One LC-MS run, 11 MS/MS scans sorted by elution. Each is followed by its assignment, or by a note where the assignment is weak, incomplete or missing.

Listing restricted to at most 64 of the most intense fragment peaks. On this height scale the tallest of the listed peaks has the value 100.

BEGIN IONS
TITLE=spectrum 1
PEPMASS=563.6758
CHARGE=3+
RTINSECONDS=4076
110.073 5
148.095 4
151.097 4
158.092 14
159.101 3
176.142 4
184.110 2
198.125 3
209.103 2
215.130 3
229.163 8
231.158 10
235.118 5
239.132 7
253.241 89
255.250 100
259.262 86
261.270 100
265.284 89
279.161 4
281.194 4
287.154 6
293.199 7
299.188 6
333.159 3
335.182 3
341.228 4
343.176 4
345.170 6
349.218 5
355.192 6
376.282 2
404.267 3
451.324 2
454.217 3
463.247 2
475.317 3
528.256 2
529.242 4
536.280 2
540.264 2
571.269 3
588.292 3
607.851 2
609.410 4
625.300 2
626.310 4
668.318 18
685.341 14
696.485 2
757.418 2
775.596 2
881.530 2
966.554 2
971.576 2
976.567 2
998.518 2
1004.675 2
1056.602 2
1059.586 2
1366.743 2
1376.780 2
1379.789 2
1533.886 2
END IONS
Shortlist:
  [TMTpro]-VAPK[TMTpro]PPQMGR - 0.90
Modifications: a TMTpro tag on the N-terminus and a TMTpro tag on K4 | Chemical formula: C63[13C]14H131N17[15N]4O18S | Calculated mass: 1688.0053 Da | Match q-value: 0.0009
Peak identities:
| m/z | ion |
|---|---|
| 588.292 | y5 |
| 685.341 | y6 |
| 343.176 | y6^2 |
| 607.851 | y8^2 |
| 475.317 | b2 |
| 1004.675 | b4 |
| 158.092 | y1-NH3 |
| 345.170 | y3-H2O |
| 571.269 | y5-NH3 |
| 668.318 | y6-NH3 |
| 376.282 | a1 |

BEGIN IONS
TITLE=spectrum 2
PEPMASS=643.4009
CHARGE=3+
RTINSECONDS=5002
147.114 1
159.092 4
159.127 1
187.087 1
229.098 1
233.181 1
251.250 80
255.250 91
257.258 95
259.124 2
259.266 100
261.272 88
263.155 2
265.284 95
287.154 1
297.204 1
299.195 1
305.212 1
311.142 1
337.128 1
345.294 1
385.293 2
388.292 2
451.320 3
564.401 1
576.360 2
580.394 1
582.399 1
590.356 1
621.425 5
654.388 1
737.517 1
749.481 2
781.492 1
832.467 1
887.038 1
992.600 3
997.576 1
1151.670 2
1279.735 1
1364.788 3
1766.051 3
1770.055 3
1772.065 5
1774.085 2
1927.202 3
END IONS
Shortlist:
  [TMTpro]-K[TMTpro]AQGWQGLK[TMTpro] - 0.90
Modifications: a TMTpro tag on the N-terminus, a TMTpro tag on K1 and a TMTpro tag on K9 | Chemical formula: C70[13C]21H149N17[15N]6O21 | Calculated mass: 1927.1825 Da | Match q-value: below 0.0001
Peak identities:
| m/z | ion |
|---|---|
| 451.320 | y1 |
| 564.401 | y2 |
| 621.425 | y3 |
| 749.481 | y4 |
| 737.517 | b1 |
| 590.356 | b5^2 |
| 654.388 | b6^2 |
| 1364.788 | b7 |
| 159.092 | imm(W) |
| 305.212 | whole tag |

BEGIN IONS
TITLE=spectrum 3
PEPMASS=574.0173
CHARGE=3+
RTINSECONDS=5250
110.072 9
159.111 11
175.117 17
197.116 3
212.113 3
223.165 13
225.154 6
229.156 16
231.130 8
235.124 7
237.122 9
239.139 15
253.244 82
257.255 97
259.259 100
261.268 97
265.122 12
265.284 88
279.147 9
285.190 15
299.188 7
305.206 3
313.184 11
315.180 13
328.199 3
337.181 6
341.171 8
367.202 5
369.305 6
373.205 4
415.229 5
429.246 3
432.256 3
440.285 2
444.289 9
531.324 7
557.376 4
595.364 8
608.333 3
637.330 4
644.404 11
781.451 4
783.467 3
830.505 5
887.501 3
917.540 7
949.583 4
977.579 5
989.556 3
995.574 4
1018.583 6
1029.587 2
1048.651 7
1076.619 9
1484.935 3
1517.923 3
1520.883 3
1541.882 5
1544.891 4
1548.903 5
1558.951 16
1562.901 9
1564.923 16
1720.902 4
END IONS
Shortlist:
  [TMTpro]-RLQTSSVLVSGLR - 0.90
Modifications: a TMTpro tag on the N-terminus | Chemical formula: C68[13C]7H135N21[15N]2O22 | Calculated mass: 1719.0328 Da | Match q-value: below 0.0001
Peak identities:
| m/z | ion |
|---|---|
| 175.117 | y1 |
| 432.256 | y4 |
| 531.324 | y5 |
| 644.404 | y6 |
| 830.505 | y8 |
| 917.540 | y9 |
| 1018.583 | y10 |
| 977.579 | b6 |
| 1076.619 | b7 |
| 595.364 | b8^2 |
| 328.199 | y3-NH3 |
| 415.229 | y4-NH3 |
| 557.376 | b2-NH3 |

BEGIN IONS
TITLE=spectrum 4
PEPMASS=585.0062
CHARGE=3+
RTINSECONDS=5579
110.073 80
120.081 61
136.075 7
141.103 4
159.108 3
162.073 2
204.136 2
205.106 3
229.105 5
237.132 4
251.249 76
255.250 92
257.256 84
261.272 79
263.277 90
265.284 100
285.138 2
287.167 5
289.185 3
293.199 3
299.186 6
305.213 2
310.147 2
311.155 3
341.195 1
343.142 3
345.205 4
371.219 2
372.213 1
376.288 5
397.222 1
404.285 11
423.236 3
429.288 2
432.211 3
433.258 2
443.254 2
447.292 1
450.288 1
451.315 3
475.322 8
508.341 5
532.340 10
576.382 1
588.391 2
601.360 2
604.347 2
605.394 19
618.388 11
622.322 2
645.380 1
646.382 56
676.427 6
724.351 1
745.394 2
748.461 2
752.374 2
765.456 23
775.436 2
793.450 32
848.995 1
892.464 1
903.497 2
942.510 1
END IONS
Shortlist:
  [TMTpro]-VAGNFHFAPGK[TMTpro] - 0.99
Modifications: a TMTpro tag on the N-terminus and a TMTpro tag on K11 | Chemical formula: C70[13C]14H127N17[15N]4O19 | Calculated mass: 1751.9968 Da | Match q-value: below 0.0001
Peak identities:
| m/z | ion |
|---|---|
| 451.315 | y1 |
| 508.341 | y2 |
| 605.394 | y3 |
| 676.427 | y4 |
| 404.285 | b1 |
| 475.322 | b2 |
| 532.340 | b3 |
| 646.382 | b4 |
| 793.450 | b5 |
| 775.436 | b5-H2O |
| 376.288 | a1 |
| 618.388 | a4 |
| 765.456 | a5 |
| 110.073 | imm(H) |
| 120.081 | imm(F) |
| 305.213 | whole tag |

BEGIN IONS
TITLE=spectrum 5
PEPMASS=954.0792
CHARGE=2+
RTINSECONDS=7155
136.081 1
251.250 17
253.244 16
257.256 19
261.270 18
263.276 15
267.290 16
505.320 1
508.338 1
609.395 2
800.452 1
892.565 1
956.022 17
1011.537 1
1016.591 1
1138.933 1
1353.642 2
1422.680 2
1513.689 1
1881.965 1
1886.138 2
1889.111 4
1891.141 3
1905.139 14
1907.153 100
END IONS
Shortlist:
  [TMTpro]-ALQNNGILGITGK[TMTpro] - 0.90
Modifications: a TMTpro tag on the N-terminus and a TMTpro tag on K13 | Chemical formula: C72[13C]14H149N19[15N]4O24 | Calculated mass: 1906.1497 Da | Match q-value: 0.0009
Peak identities:
| m/z | ion |
|---|---|
| 508.338 | y2 |
| 609.395 | y3 |
| 892.565 | y6 |
| 1907.153 | precursor |

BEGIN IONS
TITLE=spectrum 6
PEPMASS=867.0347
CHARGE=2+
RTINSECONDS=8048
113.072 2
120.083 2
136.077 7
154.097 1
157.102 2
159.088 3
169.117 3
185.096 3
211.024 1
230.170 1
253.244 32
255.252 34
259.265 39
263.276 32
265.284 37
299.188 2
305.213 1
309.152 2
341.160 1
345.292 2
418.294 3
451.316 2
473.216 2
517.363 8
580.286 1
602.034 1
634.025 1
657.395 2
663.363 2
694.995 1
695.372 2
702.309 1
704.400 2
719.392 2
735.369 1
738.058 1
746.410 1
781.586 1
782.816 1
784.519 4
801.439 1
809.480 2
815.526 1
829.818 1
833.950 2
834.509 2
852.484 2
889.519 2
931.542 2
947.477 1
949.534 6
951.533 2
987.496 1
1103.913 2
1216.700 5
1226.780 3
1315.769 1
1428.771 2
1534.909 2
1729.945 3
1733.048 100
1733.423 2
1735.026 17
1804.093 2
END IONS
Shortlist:
  [TMTpro]-IVPGLPSGWAK[TMTpro] - 0.90
Modifications: a TMTpro tag on the N-terminus and a TMTpro tag on K11 | Chemical formula: C70[13C]14H135N15[15N]4O19 | Calculated mass: 1732.0533 Da | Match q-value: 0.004
Peak identities:
| m/z | ion |
|---|---|
| 451.316 | y1 |
| 852.484 | y5 |
| 949.534 | y6 |
| 1216.700 | y9 |
| 1315.769 | y10 |
| 418.294 | b1 |
| 517.363 | b2 |
| 784.519 | b5 |
| 1733.048 | precursor |
| 159.088 | imm(W) |
| 305.213 | whole tag |

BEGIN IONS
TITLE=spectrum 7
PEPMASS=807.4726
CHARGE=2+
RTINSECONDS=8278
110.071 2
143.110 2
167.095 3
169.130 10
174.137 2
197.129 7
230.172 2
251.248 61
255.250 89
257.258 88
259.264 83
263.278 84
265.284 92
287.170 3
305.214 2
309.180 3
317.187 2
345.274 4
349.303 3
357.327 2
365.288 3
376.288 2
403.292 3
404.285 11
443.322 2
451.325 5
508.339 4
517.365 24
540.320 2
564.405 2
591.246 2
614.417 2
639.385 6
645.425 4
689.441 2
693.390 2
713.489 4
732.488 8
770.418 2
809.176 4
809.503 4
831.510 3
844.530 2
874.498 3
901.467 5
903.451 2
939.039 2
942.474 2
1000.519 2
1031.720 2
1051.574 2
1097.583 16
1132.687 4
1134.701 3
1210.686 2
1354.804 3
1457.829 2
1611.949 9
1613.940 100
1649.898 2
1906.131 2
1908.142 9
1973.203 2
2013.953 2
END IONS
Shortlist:
  [TMTpro]-VIPVMMMGK[TMTpro] - 0.90
Modifications: a TMTpro tag on the N-terminus and a TMTpro tag on K9 | Chemical formula: C60[13C]14H130N12[15N]4O16S3 | Calculated mass: 1612.9364 Da | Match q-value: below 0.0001
Peak identities:
| m/z | ion |
|---|---|
| 451.325 | y1 |
| 508.339 | y2 |
| 639.385 | y3 |
| 770.418 | y4 |
| 901.467 | y5 |
| 1000.519 | y6 |
| 1097.583 | y7 |
| 1210.686 | y8 |
| 404.285 | b1 |
| 517.365 | b2 |
| 614.417 | b3 |
| 713.489 | b4 |
| 844.530 | b5 |
| 376.288 | a1 |
| 1613.940 | precursor |
| 305.214 | whole tag |

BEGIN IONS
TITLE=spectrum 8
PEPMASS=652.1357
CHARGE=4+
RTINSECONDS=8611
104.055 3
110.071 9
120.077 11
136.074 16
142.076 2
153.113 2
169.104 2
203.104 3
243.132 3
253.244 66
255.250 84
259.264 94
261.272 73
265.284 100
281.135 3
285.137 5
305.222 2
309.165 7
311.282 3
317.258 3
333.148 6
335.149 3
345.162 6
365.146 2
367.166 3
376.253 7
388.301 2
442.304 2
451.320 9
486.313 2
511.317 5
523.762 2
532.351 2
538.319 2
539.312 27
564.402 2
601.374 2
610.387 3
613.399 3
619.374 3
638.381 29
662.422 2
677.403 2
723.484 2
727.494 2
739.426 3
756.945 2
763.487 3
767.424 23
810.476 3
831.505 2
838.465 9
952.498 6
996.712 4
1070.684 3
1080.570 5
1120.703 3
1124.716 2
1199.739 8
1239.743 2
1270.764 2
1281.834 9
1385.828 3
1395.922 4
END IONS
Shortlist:
  [TMTpro]-K[TMTpro]AYVEANQMLGDLIK[TMTpro] - 0.90
Modifications: a TMTpro tag on the N-terminus, a TMTpro tag on K1 and a TMTpro tag on K15 | Chemical formula: C99[13C]21H200N22[15N]6O32S | Calculated mass: 2604.5131 Da | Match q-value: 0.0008
Peak identities:
| m/z | ion |
|---|---|
| 451.320 | y1 |
| 564.402 | y2 |
| 486.313 | b3^2 |
| 1070.684 | b4 |
| 1199.739 | b5 |
| 1270.764 | b6 |
| 756.945 | b8^2 |
| 104.055 | imm(M) |
| 136.074 | imm(Y) |

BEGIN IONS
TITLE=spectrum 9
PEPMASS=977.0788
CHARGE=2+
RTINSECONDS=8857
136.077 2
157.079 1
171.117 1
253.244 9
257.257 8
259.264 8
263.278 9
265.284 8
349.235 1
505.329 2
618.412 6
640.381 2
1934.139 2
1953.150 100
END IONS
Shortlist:
  [TMTpro]-TVIPGMPTVIPPGLTR - 0.60
  other - 0.40
Peak identities:
| m/z | ion |
|---|---|
| 640.381 | y6 |
| 505.329 | b2 |
| 618.412 | b3 |
| 1953.150 | precursor |

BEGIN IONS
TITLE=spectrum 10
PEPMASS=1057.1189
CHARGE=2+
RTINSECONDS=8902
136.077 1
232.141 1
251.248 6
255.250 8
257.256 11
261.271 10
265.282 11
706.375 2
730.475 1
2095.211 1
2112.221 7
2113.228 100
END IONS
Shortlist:
  [TMTpro]-LAAAVAGPGGLTGLTLVDGR - 0.60
  other - 0.40
Peak identities:
| m/z | ion |
|---|---|
| 232.141 | y2 |
| 730.475 | b5 |
| 2113.228 | precursor |

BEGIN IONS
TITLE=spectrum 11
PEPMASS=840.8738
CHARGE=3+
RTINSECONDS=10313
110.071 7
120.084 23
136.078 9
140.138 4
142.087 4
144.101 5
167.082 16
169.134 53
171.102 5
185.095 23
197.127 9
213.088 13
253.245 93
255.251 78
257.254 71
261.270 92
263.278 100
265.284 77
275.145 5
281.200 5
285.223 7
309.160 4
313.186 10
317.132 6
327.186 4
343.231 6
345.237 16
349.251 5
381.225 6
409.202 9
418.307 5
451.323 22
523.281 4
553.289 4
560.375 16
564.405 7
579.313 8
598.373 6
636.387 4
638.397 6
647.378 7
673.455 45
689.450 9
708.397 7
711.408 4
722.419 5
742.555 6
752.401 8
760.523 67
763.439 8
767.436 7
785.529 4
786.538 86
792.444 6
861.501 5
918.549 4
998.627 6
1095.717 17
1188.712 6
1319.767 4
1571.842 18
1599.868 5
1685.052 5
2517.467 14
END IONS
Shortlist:
  [TMTpro]-LAAIIPDPVVAPSIVPVLK[TMTpro] - 0.90
Modifications: a TMTpro tag on the N-terminus and a TMTpro tag on K19 | Chemical formula: C108[13C]14H208N22[15N]4O29 | Calculated mass: 2519.5952 Da | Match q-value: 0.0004
Peak identities:
| m/z | ion |
|---|---|
| 451.323 | y1 |
| 564.405 | y2 |
| 760.523 | y4 |
| 560.375 | b3 |
| 673.455 | b4 |
| 786.538 | b5 |
| 998.627 | b7 |
| 579.313 | int PDPVVA |

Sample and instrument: Derived from Cricetulus griseus. Sample details: run type: fraction series; strain: CHO-K1 GS; material: cells; extract: tryptic peptides, high pH reversed-phase fraction; fraction: fraction 4. The sample was digested using trypsin. For these measurements the instrument was timsTOF Pro.